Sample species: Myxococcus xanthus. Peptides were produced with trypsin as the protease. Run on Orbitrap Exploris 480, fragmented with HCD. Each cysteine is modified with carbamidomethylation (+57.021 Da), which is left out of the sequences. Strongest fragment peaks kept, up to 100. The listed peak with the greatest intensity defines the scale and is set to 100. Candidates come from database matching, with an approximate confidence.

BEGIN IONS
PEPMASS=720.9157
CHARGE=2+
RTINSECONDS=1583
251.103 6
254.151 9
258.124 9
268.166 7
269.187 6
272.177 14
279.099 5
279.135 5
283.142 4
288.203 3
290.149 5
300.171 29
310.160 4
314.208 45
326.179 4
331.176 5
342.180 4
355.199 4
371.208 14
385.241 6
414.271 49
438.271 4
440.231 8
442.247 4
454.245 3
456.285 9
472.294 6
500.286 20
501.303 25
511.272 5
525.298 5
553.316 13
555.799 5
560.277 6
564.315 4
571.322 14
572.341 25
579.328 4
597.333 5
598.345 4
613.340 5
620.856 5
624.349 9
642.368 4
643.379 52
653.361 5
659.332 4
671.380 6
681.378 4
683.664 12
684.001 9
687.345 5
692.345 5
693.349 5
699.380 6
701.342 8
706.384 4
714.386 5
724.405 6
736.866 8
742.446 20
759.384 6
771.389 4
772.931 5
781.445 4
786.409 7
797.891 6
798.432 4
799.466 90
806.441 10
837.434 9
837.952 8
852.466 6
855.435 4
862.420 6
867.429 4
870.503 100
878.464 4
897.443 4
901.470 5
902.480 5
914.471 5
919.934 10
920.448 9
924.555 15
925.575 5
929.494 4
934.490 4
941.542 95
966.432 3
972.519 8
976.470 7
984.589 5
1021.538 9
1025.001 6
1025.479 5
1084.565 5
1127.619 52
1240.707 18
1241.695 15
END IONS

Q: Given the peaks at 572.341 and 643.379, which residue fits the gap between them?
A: The match is alanine (A): gap 71.038, residue mass 71.037.

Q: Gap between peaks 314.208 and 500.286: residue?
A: For a gap of 186.078, the match is tryptophan (W), with residue mass 186.079.

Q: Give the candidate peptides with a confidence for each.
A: TVLWAAGVAASPVAK
Match confidence: almost certain, 99%

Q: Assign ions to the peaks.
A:
y4	414.27
y5	501.30
y6	572.34
y7	643.38
y8	742.45
y9	799.47
y10	870.50
y11	941.54
y12	1127.62
y12++	564.32
y13	1240.71
y13++	620.86
b3	314.21
b4	500.29
b5	571.32
b7	699.38
y12-NH3++	555.80
b5-H2O	553.32
b6-H2O	624.35
b7-H2O	681.38
a4	472.29
int. WA	258.12
int. PVA	268.17
int. LW-CO	272.18
int. LW	300.17
int. ASPV	355.20
int. LWA	371.21
int. LWAA	442.25

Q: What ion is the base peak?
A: The ion observed at m/z 870.503 is y10. It represents the last 10 residues (AGVAASPVAK), charge 1+.

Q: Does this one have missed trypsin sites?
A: None were missed.

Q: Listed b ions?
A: b3, b4, b5 and b7.

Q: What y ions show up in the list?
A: y4, y5, y6, y7, y8, y9, y10, y11, y12 and y13.